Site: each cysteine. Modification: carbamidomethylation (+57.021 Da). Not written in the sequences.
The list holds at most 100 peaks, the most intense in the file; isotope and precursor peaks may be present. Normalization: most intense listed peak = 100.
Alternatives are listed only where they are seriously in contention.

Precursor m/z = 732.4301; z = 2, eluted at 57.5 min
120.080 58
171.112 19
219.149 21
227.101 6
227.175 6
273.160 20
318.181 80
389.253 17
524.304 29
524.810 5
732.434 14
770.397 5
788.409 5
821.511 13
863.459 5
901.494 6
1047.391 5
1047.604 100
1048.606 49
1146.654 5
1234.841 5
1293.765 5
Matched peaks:
| m/z | ion |
|---|---|
| 120.080 | Imm-F |
| 171.112 | b2 |
| 227.101 | int. PE |
| 227.175 | int. LI |
| 318.181 | b3 |
| 524.304 | y9(2+) |
| 524.810 | y9(2+) M+1 |
| 821.511 | y7 |
| 1047.604 | y9 |
| 1048.606 | y9 M+1 |
Peptide candidates: {"VAFVPEFSLTLIK": "90%"}
Calculated monoisotopic mass: 1462.8436 Da | Matched intensity: 76% | Cleavages seen: 4 of 12 | Organism: Nezara viridula | Residues the ladder does not order: V1-A2, P5-E6, F7-K13

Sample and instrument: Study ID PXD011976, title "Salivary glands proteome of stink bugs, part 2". Sample origin: Nezara viridula. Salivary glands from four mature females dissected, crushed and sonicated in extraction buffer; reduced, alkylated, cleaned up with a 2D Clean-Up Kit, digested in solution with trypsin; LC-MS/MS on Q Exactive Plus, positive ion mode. Proteins were cut into peptides with trypsin. The spectra were recorded on Q Exactive Plus.